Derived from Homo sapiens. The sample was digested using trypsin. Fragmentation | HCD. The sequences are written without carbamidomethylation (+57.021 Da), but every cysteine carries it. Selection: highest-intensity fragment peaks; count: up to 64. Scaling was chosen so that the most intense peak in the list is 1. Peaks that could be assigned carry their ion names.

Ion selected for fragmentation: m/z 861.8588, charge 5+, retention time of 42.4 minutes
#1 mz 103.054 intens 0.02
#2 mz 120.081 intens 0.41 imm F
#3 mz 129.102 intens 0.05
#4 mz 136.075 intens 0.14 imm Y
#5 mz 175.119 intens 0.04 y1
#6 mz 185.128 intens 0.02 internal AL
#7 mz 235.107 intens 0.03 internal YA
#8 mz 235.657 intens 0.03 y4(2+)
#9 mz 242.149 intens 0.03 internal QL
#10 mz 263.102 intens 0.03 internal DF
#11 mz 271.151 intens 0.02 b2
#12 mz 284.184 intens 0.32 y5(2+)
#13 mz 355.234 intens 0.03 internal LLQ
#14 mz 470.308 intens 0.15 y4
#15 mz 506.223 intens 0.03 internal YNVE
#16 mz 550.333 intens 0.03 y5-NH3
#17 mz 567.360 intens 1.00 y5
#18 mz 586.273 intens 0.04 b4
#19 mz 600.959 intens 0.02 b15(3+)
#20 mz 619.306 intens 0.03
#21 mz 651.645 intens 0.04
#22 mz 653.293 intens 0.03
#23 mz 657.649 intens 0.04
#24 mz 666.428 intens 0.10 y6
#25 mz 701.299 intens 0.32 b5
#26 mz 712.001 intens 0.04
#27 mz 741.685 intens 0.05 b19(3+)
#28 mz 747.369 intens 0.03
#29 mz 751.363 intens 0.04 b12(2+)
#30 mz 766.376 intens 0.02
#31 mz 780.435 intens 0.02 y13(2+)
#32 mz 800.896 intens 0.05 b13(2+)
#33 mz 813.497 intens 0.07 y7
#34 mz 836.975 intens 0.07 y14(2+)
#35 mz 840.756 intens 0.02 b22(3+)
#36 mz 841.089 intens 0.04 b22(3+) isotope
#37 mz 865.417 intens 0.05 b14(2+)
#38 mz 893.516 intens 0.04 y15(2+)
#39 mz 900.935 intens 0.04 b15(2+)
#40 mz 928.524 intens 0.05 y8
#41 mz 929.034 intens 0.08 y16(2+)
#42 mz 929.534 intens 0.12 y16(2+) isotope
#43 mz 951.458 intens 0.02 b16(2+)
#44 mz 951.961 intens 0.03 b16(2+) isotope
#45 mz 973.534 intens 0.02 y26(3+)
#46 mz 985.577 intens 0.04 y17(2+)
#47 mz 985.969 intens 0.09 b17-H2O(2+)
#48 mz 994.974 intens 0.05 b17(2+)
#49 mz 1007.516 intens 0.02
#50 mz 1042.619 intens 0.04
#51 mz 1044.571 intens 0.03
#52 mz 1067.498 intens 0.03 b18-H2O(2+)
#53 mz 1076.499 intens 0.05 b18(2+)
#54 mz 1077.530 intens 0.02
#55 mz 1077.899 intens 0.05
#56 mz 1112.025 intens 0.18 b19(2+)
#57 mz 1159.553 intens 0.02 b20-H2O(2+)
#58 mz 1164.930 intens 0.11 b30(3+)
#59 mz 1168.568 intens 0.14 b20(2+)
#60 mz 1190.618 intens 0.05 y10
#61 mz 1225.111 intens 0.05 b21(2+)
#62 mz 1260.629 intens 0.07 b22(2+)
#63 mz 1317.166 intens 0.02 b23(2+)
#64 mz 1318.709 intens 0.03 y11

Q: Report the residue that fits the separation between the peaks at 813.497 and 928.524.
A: The step is 115.027; aspartate (D) has residue mass 115.027 and matches it.

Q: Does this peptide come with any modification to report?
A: Negative.

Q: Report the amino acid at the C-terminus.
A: Arginine, symbol R.

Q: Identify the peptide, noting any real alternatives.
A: NRWEDPGKQLYNVEATSYALLALLQLKDFDFVPPVVR
P(correct): 0.99
Also possible: none close

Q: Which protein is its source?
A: Complement C3 (C3, P01024), residues 1218 to 1254.

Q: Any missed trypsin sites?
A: The enzyme failed to cut after R2, K8 and K27, giving a count of 3.

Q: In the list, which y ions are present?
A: y1, y4, y5, y6, y7, y8, y10, y11, y13, y14, y15, y16, y17 and y26.